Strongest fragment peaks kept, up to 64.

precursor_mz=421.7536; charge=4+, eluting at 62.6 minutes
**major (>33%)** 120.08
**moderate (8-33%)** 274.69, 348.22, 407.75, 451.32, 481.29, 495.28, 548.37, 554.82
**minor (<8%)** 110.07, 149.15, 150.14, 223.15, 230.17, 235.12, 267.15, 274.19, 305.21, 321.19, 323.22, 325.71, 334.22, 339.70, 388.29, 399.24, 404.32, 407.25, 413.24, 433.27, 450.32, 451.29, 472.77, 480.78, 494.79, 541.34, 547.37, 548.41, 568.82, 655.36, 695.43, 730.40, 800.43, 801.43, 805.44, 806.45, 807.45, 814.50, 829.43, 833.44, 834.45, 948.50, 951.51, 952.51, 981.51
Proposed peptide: [+304.2071]-RPHFFFPK[+304.2071]
Certainty: fairly high
Alternative assignments: n/a
Modified residues: a TMTpro tag on the N-terminus and a TMTpro tag on K8
Formula: C71[13C]14H124N16[15N]4O15
Monoisotopic mass: 1682.9906 Da
Precursor error: -3.2 ppm
Bond coverage: 4 of 7
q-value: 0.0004
Protein: Clusterin (CLU, P10909)
Residues: 215-222
Organism: Homo sapiens
Fragment matches: {"110.07": "imm(H)", "120.08": "imm(F)", "235.12": "int. PH", "274.69": "y2^2", "305.21": "intact tag", "339.70": "b3-NH3^2", "348.22": "b3^2", "413.24": "b4-NH3^2", "451.32": "y1", "495.28": "b5^2", "541.34": "b2-NH3", "548.37": "y2", "568.82": "b6^2", "695.43": "b3"}

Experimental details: The sample derives from Homo sapiens. Enzyme used for proteolysis: trypsin. Acquisition details: instrument Orbitrap Exploris 480, fragmentation HCD.